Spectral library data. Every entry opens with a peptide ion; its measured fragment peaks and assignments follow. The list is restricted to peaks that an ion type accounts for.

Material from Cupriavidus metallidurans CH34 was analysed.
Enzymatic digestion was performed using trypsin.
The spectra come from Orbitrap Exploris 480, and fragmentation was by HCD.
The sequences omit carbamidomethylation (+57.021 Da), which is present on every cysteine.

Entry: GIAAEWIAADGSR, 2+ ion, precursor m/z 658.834
mz 143.118 rel 83 assignment a2+
mz 158.093 rel 21 assignment y1-NH3+
mz 159.092 rel 33 assignment imm. W
mz 171.113 rel 77 assignment b2+
mz 175.119 rel 63 assignment y1+
mz 242.150 rel 81 assignment b3+
mz 244.094 rel 22 assignment internal-ADG
mz 272.125 rel 16 assignment internal-AAE
mz 285.193 rel 14 assignment a4+
mz 313.188 rel 18 assignment b4+
mz 319.172 rel 86 assignment y3+
mz 331.126 rel 15 assignment internal-ADGS
mz 434.201 rel 9 assignment y4+
mz 458.201 rel 12 assignment internal-AAEW
mz 487.221 rel 9 assignment y5-H2O+
mz 505.237 rel 32 assignment y5+
mz 576.274 rel 89 assignment y6+
mz 689.359 rel 83 assignment y7+
mz 875.436 rel 100 assignment y8+
mz 986.471 rel 10 assignment y9-H2O+
mz 1004.486 rel 73 assignment y9+
mz 1075.517 rel 41 assignment y10+
mz 1146.558 rel 34 assignment y11+
Match confidence: firm